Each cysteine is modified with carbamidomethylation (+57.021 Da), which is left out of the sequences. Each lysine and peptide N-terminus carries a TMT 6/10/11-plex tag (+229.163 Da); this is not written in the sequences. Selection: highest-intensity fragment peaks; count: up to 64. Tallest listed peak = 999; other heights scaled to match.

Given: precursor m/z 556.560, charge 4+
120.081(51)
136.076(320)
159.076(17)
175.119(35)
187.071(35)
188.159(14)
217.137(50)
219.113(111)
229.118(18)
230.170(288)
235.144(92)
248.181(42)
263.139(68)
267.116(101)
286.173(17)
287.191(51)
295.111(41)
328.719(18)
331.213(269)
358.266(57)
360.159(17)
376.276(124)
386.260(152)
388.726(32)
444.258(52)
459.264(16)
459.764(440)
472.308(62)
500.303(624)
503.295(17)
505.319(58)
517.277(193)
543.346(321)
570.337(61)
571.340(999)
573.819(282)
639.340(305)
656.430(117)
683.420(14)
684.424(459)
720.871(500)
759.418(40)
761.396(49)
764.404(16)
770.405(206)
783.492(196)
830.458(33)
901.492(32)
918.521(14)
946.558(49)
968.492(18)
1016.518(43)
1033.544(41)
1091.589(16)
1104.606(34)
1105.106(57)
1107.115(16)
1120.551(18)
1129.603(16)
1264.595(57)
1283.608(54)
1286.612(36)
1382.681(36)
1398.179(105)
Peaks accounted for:
| m/z | ion |
|---|---|
| 376.276 | y1 +K |
| 505.319 | y2 +E |
| 331.213 | y3^2 +R |
| 388.726 | y4^2 +D |
| 918.521 | y6 +AA |
| 459.764 | y6^2 |
| 1033.544 | y7 +D |
| 517.277 | y7^2 |
| 573.819 | y8^2 +I |
| 639.340 | y9^2 +M |
| 720.871 | y10^2 +Y |
| 770.405 | y11^2 +V |
| 287.191 | b1 +G |
| 386.260 | b2 +V |
| 500.303 | b3 +N |
| 571.340 | b4 +A |
| 684.424 | b5 +I |
| 783.492 | b6 +V |
| 946.558 | b7 +Y |
| 759.418 | y4-NH3 |
| 830.458 | y5-NH3 |
| 901.492 | y6-NH3 |
| 1016.518 | y7-NH3 |
| 1129.603 | y8-NH3 |
| 761.396 | y11-H2O^2 |
| 358.266 | a2 |
| 472.308 | a3 |
| 543.346 | a4 |
| 656.430 | a5 |
| 159.076 | int. DA-CO |
| 187.071 | int. DA |
| 229.118 | int. ID |
| 235.144 | int. VY-CO |
| 263.139 | int. VY |
| 267.116 | int. YM-CO |
| 295.111 | int. YM |
| 360.159 | int. MID |
| 136.076 | imm(Y) |
| 230.170 | intact tag |
Assignment: GVNAIVYMIDAADREK
How sure: 99%
Close rivals: none
PTMs: only the fixed ones
Formula: C92[13C]8H165N23[15N]2O29S
Calculated monoisotopic mass: 2222.2135 Da
Intensity explained: 88%
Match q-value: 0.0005
Protein's organism: Homo sapiens
Observed mass: 2222.211 Da
Residues the ladder does not order: none

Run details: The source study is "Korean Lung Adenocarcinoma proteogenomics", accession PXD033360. Species sampled: Homo sapiens. Sample details: material: lung tissue; clinical group: never-smoker lung adenocarcinoma without EGFR or ALK alteration; extract: tryptic peptides, high-pH reversed-phase fraction, global proteome; fraction: 7. The proteins had been digested by trypsin. Spectra were recorded on Q Exactive using HCD fragmentation.